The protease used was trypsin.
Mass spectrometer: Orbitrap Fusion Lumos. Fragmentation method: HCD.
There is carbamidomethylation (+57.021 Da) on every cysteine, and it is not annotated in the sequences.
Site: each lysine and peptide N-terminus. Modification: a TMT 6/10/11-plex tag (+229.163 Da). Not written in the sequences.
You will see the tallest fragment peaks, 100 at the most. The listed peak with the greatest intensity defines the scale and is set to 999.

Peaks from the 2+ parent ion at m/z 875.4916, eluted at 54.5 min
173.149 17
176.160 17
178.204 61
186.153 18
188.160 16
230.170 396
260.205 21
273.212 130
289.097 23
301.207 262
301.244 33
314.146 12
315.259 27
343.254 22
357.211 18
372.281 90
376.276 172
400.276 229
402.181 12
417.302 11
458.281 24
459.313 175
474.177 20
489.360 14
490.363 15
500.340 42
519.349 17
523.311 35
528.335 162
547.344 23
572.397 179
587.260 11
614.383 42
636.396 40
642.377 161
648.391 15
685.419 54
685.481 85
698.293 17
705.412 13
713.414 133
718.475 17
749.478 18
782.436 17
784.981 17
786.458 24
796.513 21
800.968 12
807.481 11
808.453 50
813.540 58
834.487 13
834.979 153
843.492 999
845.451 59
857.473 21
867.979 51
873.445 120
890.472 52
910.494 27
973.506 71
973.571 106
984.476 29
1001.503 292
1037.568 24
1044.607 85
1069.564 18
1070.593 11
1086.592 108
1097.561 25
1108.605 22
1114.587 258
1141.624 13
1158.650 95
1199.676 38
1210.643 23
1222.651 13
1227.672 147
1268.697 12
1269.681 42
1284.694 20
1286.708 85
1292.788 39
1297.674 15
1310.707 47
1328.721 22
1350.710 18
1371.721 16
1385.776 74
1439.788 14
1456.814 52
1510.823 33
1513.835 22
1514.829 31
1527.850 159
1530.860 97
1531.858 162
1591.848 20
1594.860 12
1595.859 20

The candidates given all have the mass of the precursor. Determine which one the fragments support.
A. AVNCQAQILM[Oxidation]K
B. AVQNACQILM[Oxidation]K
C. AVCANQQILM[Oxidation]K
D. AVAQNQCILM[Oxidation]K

Option B. Number of matched b and y ions: 11 for A, 17 for B, 11 for C and 12 for D.

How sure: 99%
Explained peaks: 376.276 -> y1 | 523.311 -> y2 | 636.396 -> y3 | 749.478 -> y4 | 1037.568 -> y6 | 1108.605 -> y7 | 1222.651 -> y8 | 1350.710 -> y9 | 301.207 -> b1 | 400.276 -> b2 | 528.335 -> b3 | 642.377 -> b4 | 713.414 -> b5 | 873.445 -> b6 | 1001.503 -> b7 | 1114.587 -> b8 | 1227.672 -> b9 | 459.313 -> y2-CH4SO | 572.397 -> y3-CH4SO | 685.481 -> y4-CH4SO | 813.540 -> y5-CH4SO | 973.571 -> y6-CH4SO | 1044.607 -> y7-CH4SO | 1158.650 -> y8-CH4SO | 1286.708 -> y9-CH4SO | 1385.776 -> y10-CH4SO | 984.476 -> b7-NH3 | 1097.561 -> b8-NH3 | 1210.643 -> b9-NH3 | 1310.707 -> b10-CH4SO | 273.212 -> a1 | 372.281 -> a2 | 500.340 -> a3 | 614.383 -> a4 | 685.419 -> a5 | 845.451 -> a6 | 973.506 -> a7 | 1086.592 -> a8 | 1199.676 -> a9 | 843.492 -> precursor-CH4SO++ | 314.146 -> internal-QNA | 402.181 -> internal-CQI | 474.177 -> internal-QNAC | 230.170 -> cleaved tag